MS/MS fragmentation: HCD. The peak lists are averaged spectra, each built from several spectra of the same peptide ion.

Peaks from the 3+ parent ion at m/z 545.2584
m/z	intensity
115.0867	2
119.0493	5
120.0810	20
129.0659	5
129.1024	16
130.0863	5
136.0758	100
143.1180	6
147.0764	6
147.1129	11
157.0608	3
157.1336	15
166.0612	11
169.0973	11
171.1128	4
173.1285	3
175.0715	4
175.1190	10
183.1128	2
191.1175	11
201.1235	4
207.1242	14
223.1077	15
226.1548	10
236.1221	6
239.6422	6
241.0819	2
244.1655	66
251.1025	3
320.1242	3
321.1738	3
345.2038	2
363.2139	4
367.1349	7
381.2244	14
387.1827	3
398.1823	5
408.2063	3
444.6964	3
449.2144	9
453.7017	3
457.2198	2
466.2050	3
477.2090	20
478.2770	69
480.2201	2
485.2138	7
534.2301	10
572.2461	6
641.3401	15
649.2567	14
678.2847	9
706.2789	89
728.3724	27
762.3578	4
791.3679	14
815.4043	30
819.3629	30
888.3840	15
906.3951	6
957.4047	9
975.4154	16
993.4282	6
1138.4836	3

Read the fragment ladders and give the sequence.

With m/z 545.2584 and charge 3+, the precursor has a neutral mass of 1632.753 Da.

For the y series, read from the C-terminus and start from water plus a proton (19.018):
y1 147.1129: +128.0951 = K
y2 244.1655: +97.0526 = P
y3 381.2244: +137.0589 = H
y4 478.2770: +97.0526 = P
y5 641.3401: +163.0631 = Y
y6 728.3724: +87.0323 = S
y7 815.4043: +87.0319 = S
Taking the last y ion from MH+ leaves 818.36 = residues left unassigned

Here is the b series, read from the N-terminus and starting from a proton (1.007):
b2 241.0819: +240.0746 = a gap (could be C + H, in either order)
b4 477.2090: +236.1271 = a gap (could be H + V, in either order)
b5 534.2301: +57.0211 = G
b6 649.2567: +115.0266 = possibly D
b7 706.2789: +57.0222 = G
b8 819.3629: +113.0840 = L/I
b9 906.3951: +87.0322 = S
b10 993.4282: +87.0331 = S

What the steps support is [gap 240.0746][gap 236.1271]G[gap 115.0266]GLSSYPHPK; they leave the rest open. I and L are not distinguished.

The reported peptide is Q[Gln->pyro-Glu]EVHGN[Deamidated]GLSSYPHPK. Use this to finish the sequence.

240.0746: Q[Gln->pyro-Glu]E, 240.075 by calculation
236.1271: VH, 236.127 by calculation
115.0266: N[Deamidated], 115.027 by calculation
Total: 1632.753 Da calculated, 1632.753 Da from the precursor.

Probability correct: 0.99
Peak assignments: 147.1129 -> y1, 244.1655 -> y2, 381.2244 -> y3, 191.1175 -> y3^2, 478.2770 -> y4, 239.6422 -> y4^2, 641.3401 -> y5, 321.1738 -> y5^2, 728.3724 -> y6, 815.4043 -> y7, 408.2063 -> y7^2, 241.0819 -> b2, 477.2090 -> b4, 534.2301 -> b5, 649.2567 -> b6, 706.2789 -> b7, 819.3629 -> b8, 906.3951 -> b9, 453.7017 -> b9^2, 993.4282 -> b10, 129.1024 -> y1-H2O, 130.0863 -> y1-NH3, 226.1548 -> y2-H2O, 363.2139 -> y3-H2O, 888.3840 -> b9-H2O, 444.6964 -> b9-H2O^2, 975.4154 -> b10-H2O, 1138.4836 -> b11-H2O, 449.2144 -> a4, 678.2847 -> a7, 791.3679 -> a8, 143.1180 -> int. GL-CO, 147.0764 -> int. SS-CO, 157.0608 -> int. SS-H2O, 171.1128 -> int. GL, 173.1285 -> int. LS-CO, 175.0715 -> int. SS, 183.1128 -> int. LS-H2O, 201.1235 -> int. LS, 223.1077 -> int. SY-CO, 251.1025 -> int. SY, 367.1349 -> int. HGN[Deamidated]G, 398.1823 -> int. YPH, 485.2138 -> int. SYPH, 136.0758 -> imm. Y